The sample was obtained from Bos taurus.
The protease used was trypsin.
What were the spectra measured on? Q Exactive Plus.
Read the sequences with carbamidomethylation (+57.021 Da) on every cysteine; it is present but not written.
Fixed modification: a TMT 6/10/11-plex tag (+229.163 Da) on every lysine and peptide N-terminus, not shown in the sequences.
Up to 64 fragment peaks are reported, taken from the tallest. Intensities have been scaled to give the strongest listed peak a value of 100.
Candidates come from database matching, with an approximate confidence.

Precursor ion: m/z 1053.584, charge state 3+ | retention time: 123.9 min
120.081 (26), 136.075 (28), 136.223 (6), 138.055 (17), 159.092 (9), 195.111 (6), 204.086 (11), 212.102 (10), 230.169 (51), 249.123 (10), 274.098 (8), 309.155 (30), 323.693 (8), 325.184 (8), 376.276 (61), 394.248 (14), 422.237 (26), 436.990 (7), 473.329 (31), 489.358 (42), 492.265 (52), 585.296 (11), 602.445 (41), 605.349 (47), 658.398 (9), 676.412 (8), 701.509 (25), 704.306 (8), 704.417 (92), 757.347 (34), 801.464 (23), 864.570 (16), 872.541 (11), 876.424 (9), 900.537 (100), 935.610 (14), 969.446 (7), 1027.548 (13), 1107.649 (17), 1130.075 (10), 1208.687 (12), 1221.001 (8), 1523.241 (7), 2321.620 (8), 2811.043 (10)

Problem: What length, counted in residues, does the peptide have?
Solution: Its length is 24 residues.

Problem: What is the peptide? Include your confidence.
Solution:
  FDLVPVPPNLYGDFFTGDAYVILK	almost certain

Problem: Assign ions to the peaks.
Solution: 120.08: imm. F, 136.08: imm. Y, 195.11: int PP, 212.10: int PN, 230.17: whole tag, 249.12: int FT, 309.16: int PPN, 325.18: int PNL, 376.28: y1, 422.24: int PPNL, 489.36: y2, 492.27: b2, 602.45: y3, 605.35: b3, 701.51: y4, 704.42: b4, 801.46: b5, 864.57: y5, 872.54: a6, 900.54: b6, 935.61: y6, 1107.65: y8, 1208.69: b9

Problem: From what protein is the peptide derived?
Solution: Gelsolin (GSN, Q3SX14), residues 25 to 48.

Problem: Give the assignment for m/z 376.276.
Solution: The m/z 376.276 peak is y1, meaning the last residue (K), charge 1+.

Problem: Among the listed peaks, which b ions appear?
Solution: b2, b3, b4, b5, b6 and b9.